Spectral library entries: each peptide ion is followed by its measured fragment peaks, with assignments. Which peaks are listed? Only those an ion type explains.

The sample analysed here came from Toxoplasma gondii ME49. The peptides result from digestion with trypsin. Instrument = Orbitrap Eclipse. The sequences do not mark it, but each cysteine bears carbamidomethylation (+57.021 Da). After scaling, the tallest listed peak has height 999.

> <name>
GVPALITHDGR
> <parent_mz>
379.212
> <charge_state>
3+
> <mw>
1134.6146
# m/z	RelativeIntensity	annotation
86.096	765	imm L/I
110.071	278	imm H
112.086	35	imm R-NH3
129.102	999	a2
141.102	329	int. PA-CO
157.096	115	b2
157.133	195	int. AL-CO
158.092	65	y1-NH3
169.097	546	int. PA
169.133	251	int. VP-CO
175.118	156	y1
185.128	99	int. AL
187.144	37	int. IT-CO
197.129	30	int. VP
199.180	168	int. LI-CO
215.116	50	y2-NH3
215.138	36	int. IT
227.176	37	int. LI
232.140	533	y2
233.613	33	y4-H2O(2+)
239.114	84	int. TH
242.616	233	y4(2+)
253.093	208	int. HD
282.181	221	int. PAL
293.140	195	y5(2+)
327.183	109	y9(3+)
347.168	254	y3
349.683	166	y6(2+)
354.141	65	int. THD
406.225	123	y7(2+)
441.743	92	y8(2+)
484.227	261	y4
567.266	55	y5-H2O
585.275	863	y5
698.360	509	y6
811.444	225	y7
882.479	188	y8
Assignment confidence: high

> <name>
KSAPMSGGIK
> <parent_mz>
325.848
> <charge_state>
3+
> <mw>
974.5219
# m/z	RelativeIntensity	annotation
84.081	999	imm K-NH3
86.096	544	imm L/I
101.107	41	a1
104.053	565	imm M
117.066	29	int. SG-CO
129.102	371	y1-H2O
130.086	300	y1-NH3
131.081	133	int. SA-CO
141.102	37	int. AP-CO
143.118	146	int. GI-CO
145.061	94	int. SG
147.113	386	y1
159.077	37	int. SA
159.113	11	y3(2+)
169.097	65	int. AP
171.113	18	int. GI
184.072	18	int. SGG-H2O
198.124	56	b2-H2O
199.108	15	b2-NH3
201.106	39	int. PM-CO
202.083	177	int. SGG
216.135	17	b2
228.135	13	int. GGI
229.101	28	int. PM
238.119	16	int. SAP-H2O
242.187	16	y2-H2O
256.130	95	int. SAP
259.178	13	a3
260.197	86	y2
269.161	82	b3-H2O
270.144	43	b3-NH3
287.172	378	b3
315.166	25	int. SGGI
316.132	13	int. PMS
317.219	97	y3
333.122	14	int. MSGG
336.182	28	y7-H2O(2+)
356.230	38	y4-H2O
366.214	70	b4-H2O
367.203	20	b4-NH3
374.240	211	y4
384.225	131	b4
443.262	35	y5-H2O
461.272	315	y5
497.255	40	b5-H2O
515.265	19	b5
574.301	72	y6-H2O
592.311	20	y6
671.352	29	y7-H2O
Assignment confidence: high

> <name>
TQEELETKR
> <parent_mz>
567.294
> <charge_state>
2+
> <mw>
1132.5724
# m/z	RelativeIntensity	annotation
84.044	24	imm E-H2O
84.080	71	imm K-NH3
86.096	19	imm L/I
101.071	29	imm Q
175.119	99	y1
202.119	34	a2
212.103	39	b2-H2O
213.087	26	b2-NH3
230.114	310	b2
258.109	14	int. QE
303.213	18	y2
341.145	17	b3-H2O
342.130	14	b3-NH3
359.156	67	b3
379.213	13	y6-H2O(2+)
404.262	87	y3
443.735	39	y7-H2O(2+)
452.740	39	y7(2+)
488.200	31	b4
507.766	103	y8-H2O(2+)
508.257	116	y8-NH3(2+)
516.770	61	y8(2+)
533.305	128	y4
558.285	143	prec-H2O(2+)
646.388	230	y5
757.425	30	y6-H2O
775.430	308	y6
886.461	89	y7-H2O
887.441	19	y7-NH3
904.471	999	y7
1015.499	55	y8-NH3
1032.523	22	y8
Assignment confidence: high

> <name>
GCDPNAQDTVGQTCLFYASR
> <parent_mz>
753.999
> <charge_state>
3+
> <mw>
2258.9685
# m/z	RelativeIntensity	annotation
120.080	248	imm F
136.075	191	imm Y
175.119	239	y1
186.087	131	int. NA
212.104	209	int. PN
262.152	137	y2
333.087	226	b3
333.189	371	y3
496.252	708	y4
615.223	267	b6
643.322	999	y5
743.282	152	b7
756.404	654	y6
916.437	774	y7
1017.487	814	y8
1145.545	262	y9
1184.554	228	y10-H2O
1202.569	759	y10
Assignment confidence: high

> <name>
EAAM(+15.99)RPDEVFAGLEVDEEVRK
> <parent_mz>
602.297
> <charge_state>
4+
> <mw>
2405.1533
# m/z	RelativeIntensity	annotation
120.080	999	imm F
129.101	75	y1-H2O
143.118	189	int. GL-CO
147.113	66	y1
171.113	157	int. GL
173.092	208	a2
183.076	154	b2-H2O
191.117	126	int. FA-CO
201.087	220	b2
215.139	63	int. LE-CO
219.112	151	int. FA
242.151	60	int. AGL
243.133	92	int. LE
276.134	192	int. FAG
300.156	118	int. GLE
303.215	71	y2
321.682	68	y5-H2O(2+)
342.130	68	int. PDE
371.192	78	int. AGLE
401.148	99	b4-H2O
402.282	154	y3
437.734	122	y7(2+)
449.693	184	b8-H2O(2+)
493.252	232	y8-H2O(2+)
498.232	113	int. RPDE
502.256	187	y8(2+)
531.326	177	y4
557.252	188	b5-H2O
558.793	150	y9(2+)
587.310	631	y10(2+)
622.829	827	y11(2+)
660.371	438	y5
696.365	497	y12(2+)
736.037	101	y19(3+)
769.330	194	b7-H2O
775.395	928	y6
874.464	732	y7
898.376	993	b8-H2O
985.505	95	y8-H2O
997.444	628	b9-H2O
1003.507	703	y8
1015.446	114	b9
1144.515	82	b10-H2O
1173.610	275	y10
1244.646	126	y11
Assignment confidence: high